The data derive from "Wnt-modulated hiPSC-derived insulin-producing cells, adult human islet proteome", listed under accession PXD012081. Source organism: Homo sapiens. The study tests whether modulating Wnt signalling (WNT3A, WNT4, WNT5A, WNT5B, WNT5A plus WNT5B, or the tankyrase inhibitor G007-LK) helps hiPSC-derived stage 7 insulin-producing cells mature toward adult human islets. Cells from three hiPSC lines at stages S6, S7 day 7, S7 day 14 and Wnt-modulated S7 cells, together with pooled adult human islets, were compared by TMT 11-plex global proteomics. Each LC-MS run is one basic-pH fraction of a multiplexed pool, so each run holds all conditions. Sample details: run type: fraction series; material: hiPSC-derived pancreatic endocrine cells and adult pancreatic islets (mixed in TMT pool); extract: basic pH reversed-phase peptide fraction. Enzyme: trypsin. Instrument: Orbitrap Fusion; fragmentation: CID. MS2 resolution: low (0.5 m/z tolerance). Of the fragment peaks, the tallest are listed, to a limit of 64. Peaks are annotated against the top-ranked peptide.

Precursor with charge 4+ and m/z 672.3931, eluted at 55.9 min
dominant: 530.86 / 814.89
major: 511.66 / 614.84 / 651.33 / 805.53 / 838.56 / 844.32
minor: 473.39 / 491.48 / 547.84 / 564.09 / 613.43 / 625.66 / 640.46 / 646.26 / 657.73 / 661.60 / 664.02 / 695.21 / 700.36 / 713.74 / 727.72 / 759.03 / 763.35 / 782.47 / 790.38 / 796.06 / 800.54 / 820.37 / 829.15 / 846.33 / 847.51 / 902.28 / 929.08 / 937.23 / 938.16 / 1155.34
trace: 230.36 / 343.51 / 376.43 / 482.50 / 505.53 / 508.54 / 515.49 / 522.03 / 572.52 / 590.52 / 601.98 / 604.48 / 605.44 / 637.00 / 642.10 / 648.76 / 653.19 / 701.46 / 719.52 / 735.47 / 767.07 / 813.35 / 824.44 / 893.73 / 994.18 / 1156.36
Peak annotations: 511.66 [y11^3] | 515.49 [b3] | 572.52 [b4] | 700.36 [b5] | 701.46 [b5+i] | 782.47 [y20^3] | 805.53 [b12-H2O^2 or b19^3] | 813.35 [b6] | 814.89 [b12^2] | 838.56 [b20^3] | 846.33 [y7] | 902.28 [y14^2] | 994.18 [y16^2]
Proposed sequence: [TMT6plex]-IATGQIAGVDK[TMT6plex]DGRPLQPHVR (99%)
Modifications: a TMT 6/10/11-plex tag on the N-terminus and a TMT 6/10/11-plex tag on K11 | Chemical formula: C112[13C]8H202N34[15N]2O33 | Precursor error: -0.4 ppm | Share of listed intensity explained: 33% | Cleavages seen: 10 of 20 | Protein: Echinoderm microtubule-associated protein-like 4 (EML4, Q9HC35) | Residues: 324-344 | Protein's organism: Homo sapiens | Observed mass: 2685.543 Da | Stretches of unproven order: A2-T3, G8-D10, K11-D12, G13-R14, P15-V20